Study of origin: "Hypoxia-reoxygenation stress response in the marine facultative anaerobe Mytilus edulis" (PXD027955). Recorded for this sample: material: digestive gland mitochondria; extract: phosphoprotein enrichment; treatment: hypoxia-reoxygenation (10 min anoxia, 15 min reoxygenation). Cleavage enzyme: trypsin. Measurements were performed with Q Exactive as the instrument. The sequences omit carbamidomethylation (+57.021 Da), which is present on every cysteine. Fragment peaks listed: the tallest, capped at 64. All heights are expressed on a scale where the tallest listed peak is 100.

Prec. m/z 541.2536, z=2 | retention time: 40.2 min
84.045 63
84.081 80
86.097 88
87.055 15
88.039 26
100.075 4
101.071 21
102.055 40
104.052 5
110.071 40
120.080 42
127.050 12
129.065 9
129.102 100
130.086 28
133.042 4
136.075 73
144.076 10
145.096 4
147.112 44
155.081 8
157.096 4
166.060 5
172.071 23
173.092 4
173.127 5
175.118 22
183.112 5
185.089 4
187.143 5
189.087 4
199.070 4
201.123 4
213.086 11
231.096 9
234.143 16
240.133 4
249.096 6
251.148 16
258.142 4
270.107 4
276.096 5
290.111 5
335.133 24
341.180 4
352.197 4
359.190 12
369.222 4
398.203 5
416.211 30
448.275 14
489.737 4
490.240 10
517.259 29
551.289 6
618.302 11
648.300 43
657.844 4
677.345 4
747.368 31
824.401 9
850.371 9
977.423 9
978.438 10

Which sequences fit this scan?
NGYVMTGPDK (99%)

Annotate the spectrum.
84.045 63 ?
84.081 80 imm(K-NH3)
86.097 88 ?
87.055 15 a1
88.039 26 imm(D)
100.075 4 ?
101.071 21 ?
102.055 40 ?
104.052 5 imm(M)
110.071 40 ?
120.080 42 ?
127.050 12 ?
129.065 9 ?
129.102 100 y1-H2O
130.086 28 y1-NH3
133.042 4 ?
136.075 73 imm(Y)
144.076 10 a2
145.096 4 ?
147.112 44 y1
155.081 8 ?
157.096 4 ?
166.060 5 ?
172.071 23 b2
173.092 4 ?
173.127 5 ?
175.118 22 ?
183.112 5 ?
185.089 4 ?
187.143 5 ?
189.087 4 ?
199.070 4 ?
201.123 4 ?
213.086 11 ?
231.096 9 ?
234.143 16 ?
240.133 4 ?
249.096 6 ?
251.148 16 ?
258.142 4 ?
270.107 4 internal GPD
276.096 5 ?
290.111 5 ?
335.133 24 b3
341.180 4 y3-H2O
352.197 4 ?
359.190 12 y3
369.222 4 ?
398.203 5 y4-H2O
416.211 30 y4
448.275 14 ?
489.737 4 ?
490.240 10 ?
517.259 29 y5
551.289 6 ?
618.302 11 ?
648.300 43 y6
657.844 4 ?
677.345 4 ?
747.368 31 y7
824.401 9 ?
850.371 9 ?
977.423 9 ?
978.438 10 ?